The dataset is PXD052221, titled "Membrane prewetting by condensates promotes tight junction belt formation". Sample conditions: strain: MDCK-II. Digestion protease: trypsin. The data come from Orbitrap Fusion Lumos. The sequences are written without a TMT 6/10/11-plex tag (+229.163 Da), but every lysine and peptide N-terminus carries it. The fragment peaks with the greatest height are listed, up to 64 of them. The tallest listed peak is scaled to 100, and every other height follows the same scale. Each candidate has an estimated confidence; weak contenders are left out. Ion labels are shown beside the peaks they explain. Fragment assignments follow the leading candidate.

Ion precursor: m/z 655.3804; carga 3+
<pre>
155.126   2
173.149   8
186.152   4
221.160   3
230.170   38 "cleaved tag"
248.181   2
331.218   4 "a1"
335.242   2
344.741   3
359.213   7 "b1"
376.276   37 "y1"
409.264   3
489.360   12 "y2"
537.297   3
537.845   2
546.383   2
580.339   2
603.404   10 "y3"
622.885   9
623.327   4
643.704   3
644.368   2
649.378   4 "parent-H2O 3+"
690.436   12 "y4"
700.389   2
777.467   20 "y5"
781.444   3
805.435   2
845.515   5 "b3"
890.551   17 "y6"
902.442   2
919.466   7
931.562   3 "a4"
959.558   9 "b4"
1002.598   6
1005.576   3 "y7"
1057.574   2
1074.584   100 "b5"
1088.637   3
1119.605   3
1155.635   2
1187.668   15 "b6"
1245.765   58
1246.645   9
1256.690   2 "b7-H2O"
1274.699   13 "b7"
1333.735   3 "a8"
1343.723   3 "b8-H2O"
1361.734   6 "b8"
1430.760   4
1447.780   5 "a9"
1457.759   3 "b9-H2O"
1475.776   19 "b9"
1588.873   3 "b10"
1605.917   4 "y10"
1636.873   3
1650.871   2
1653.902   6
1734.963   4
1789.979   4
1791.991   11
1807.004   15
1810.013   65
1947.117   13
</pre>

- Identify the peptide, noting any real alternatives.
  EKENDLSSNIK
Certainty: 0.99

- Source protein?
  Kinectin 1 (KTN1, A0A8P0P9Z4), residues 1090 to 1100; it is shared, with other genes numbering 10.

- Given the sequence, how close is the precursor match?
  m/z calculated: 655.3804. Resulting error: 0.0 ppm.